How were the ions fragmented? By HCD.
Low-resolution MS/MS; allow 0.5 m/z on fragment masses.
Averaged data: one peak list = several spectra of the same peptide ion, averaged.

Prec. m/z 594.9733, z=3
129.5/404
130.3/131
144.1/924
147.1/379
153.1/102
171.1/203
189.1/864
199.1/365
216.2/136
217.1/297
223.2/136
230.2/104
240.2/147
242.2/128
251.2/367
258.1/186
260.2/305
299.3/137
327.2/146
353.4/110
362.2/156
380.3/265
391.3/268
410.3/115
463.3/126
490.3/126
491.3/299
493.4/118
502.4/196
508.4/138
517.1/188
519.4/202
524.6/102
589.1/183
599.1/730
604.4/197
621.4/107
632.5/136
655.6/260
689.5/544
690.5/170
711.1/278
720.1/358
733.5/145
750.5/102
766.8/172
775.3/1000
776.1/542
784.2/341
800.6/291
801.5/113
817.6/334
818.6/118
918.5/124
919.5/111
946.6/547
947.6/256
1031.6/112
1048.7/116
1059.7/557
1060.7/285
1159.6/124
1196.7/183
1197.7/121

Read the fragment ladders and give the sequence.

The precursor at m/z 594.9733 with charge 3+ has a neutral mass of 1781.898 Da.

y series from the C-terminal end, starting value H2O + H+ (19.018):
y1 147.1: +128.1 = K/Q
y2 260.2: +113.1 = L/I
y3 391.3: +131.1 = M
y4 519.4: +128.1 = K/Q
y5 632.5: +113.1 = L/I
y6 689.5: +57.0 = G
y7 817.6: +128.1 = K/Q
y8 946.6: +129.0 = E
y9 1059.7: +113.1 = L/I
y10 1196.7: +137.0 = H
Gap between the last y ion and the whole peptide (MH+): 586.2 = a gap that this step does not resolve

Result: <586.2>HLE(K/Q)GL(K/Q)ML(K/Q), incomplete where a mass is shown. Any L could be I.

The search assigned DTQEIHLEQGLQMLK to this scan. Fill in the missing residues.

586.2 Da is DTQEI, whose residues add up to 586.260.
Total: 1781.898 Da calculated, 1781.898 Da from the precursor.

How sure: high, 99%
Assignments: 147.1 -> y1+; 260.2 -> y2+; 391.3 -> y3+; 519.4 -> y4+; 632.5 -> y5+; 689.5 -> y6+; 817.6 -> y7+; 946.6 -> y8+; 1059.7 -> y9+; 1196.7 -> y10+; 599.1 -> y10++; 655.6 -> y11++; 720.1 -> y12++; 784.2 -> y13++; 217.1 -> b2+; 711.1 -> y12-H2O++; 199.1 -> b2-H2O+; 327.2 -> b3-H2O+; 410.3 -> b7-H2O++; 189.1 -> a2+; 589.1 -> precursor-H2O+++; 690.5 -> y6+ 13C; 818.6 -> y7+ 13C; 947.6 -> y8+ 13C; 1060.7 -> y9+ 13C; 1197.7 -> y10+ 13C